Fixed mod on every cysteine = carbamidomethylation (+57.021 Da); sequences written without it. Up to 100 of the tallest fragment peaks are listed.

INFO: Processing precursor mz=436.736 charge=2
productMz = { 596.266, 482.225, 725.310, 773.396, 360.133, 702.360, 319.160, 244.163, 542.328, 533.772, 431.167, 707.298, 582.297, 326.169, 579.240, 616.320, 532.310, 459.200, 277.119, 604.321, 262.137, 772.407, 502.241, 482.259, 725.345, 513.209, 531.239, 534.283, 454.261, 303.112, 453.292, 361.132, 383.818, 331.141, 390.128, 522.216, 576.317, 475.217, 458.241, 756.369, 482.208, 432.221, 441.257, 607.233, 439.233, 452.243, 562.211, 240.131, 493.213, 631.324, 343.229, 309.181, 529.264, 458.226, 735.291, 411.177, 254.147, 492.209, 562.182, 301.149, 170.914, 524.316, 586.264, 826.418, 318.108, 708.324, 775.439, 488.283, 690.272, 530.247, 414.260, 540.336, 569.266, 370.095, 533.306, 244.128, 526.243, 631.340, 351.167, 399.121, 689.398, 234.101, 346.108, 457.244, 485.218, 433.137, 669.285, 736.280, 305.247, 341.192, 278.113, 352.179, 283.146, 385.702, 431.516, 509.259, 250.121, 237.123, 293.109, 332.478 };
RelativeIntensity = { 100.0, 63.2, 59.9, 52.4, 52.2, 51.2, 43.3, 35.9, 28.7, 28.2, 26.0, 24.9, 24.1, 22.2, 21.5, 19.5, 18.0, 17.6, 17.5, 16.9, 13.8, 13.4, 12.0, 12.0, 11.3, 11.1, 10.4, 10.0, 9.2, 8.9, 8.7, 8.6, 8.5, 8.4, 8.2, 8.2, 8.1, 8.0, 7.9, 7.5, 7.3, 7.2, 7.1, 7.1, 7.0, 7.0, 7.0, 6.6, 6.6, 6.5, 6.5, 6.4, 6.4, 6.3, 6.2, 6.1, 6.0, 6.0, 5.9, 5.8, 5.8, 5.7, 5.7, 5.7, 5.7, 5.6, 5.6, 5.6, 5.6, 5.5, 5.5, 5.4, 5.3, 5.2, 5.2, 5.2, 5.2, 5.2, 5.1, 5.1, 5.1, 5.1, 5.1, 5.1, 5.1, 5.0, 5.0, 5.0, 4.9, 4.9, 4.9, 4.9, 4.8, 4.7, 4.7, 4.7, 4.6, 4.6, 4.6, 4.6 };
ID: VACAQVPK
Match confidence: 95%
Mods: only the fixed ones | Molecular formula: C37H65N11O11S | Calculated monoisotopic mass: 871.4586 Da | Intensity explained: 18% | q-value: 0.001 | Species: Homo sapiens | Observed mass: 871.457 Da
Matched peaks:
| m/z | ion |
|---|---|
| 244.163 | y2 |
| 343.229 | y3 |
| 542.328 | y5 |
| 702.360 | y6 |
| 773.396 | y7 |
| 331.141 | b3 |
| 530.247 | b5 |
| 454.261 | y4-NH3 |
| 756.369 | y7-NH3 |
| 513.209 | b5-NH3 |
| 502.241 | a5 |

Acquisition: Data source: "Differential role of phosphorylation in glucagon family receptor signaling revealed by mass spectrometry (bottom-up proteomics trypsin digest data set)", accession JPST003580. Organism of origin: Homo sapiens. Recorded for this sample: strain: FreeStyle 293-F; material: cells; treatment: biotinylated GCGR antagonist; dose: 1 µM; time: 10 min. Protein digestion was performed with trypsin.